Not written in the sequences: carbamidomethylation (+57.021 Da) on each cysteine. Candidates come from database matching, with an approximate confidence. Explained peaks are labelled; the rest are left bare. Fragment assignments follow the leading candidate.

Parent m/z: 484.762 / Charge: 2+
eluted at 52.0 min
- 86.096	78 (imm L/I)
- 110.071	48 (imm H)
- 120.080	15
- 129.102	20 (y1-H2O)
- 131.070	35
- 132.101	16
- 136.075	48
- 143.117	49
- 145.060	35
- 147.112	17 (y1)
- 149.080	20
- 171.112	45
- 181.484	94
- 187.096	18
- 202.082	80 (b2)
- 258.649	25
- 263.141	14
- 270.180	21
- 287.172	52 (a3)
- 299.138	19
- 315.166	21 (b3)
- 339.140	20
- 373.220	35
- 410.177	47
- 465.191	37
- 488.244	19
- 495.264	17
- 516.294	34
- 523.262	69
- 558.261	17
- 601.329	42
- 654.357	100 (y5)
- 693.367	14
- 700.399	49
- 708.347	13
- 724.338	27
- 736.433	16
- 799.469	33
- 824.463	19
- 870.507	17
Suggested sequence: SNLEIHQK (moderate)
Measured neutral mass: 967.509 Da

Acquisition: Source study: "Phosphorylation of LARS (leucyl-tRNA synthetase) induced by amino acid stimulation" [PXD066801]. Organism(s): Homo sapiens. Enzyme used for proteolysis: trypsin. These spectra were measured on Orbitrap Eclipse.